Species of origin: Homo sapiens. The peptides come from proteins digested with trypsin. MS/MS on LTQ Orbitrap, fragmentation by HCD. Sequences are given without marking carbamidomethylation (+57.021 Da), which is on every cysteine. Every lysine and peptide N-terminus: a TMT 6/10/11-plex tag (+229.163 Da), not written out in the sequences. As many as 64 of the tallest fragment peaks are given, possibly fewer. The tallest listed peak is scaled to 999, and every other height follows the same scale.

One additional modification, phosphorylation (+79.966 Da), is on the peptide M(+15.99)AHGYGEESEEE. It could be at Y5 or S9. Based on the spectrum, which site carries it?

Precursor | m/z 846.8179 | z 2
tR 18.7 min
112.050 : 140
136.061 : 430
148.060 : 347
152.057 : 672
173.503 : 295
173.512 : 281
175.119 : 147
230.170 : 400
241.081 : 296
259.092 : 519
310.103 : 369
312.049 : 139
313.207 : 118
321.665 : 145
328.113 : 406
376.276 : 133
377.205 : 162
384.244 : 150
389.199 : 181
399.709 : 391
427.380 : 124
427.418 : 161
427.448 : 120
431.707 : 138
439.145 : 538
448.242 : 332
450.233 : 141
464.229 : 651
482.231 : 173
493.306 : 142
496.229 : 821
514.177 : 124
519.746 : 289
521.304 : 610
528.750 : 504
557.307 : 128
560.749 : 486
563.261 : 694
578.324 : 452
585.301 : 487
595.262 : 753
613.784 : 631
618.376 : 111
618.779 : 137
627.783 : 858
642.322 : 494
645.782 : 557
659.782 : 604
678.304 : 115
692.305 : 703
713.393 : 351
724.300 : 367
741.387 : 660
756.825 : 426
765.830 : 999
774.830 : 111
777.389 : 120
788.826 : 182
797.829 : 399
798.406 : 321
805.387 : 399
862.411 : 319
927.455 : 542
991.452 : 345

There is a fit between b7^2 at 496.229, b8^2 at 560.749 and b5 at 805.387 and S9, and none between b7^2 at 496.229, b8^2 at 560.749 and b5 at 805.387 and Y5. Position of the modification: S9. Written out: M(+15.99)AHGYGEES(+79.97)EEE.

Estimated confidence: almost certain, 99%
Peaks accounted for: 148.060 y1; 377.205 b1; 448.242 b2; 585.301 b3; 642.322 b4; 805.387 b5; 862.411 b6; 431.707 b6^2; 991.452 b7; 496.229 b7^2; 560.749 b8^2; 259.092 y2-18; 384.244 b2-64; 521.304 b3-64; 578.324 b4-64; 741.387 b5-64; 798.406 b6-64; 927.455 b7-64; 595.262 b9-98^2; 659.782 b10-98^2; 724.300 b11-98^2; 557.307 a3; 777.389 a5; 797.829 p-98^2; 230.170 whole tag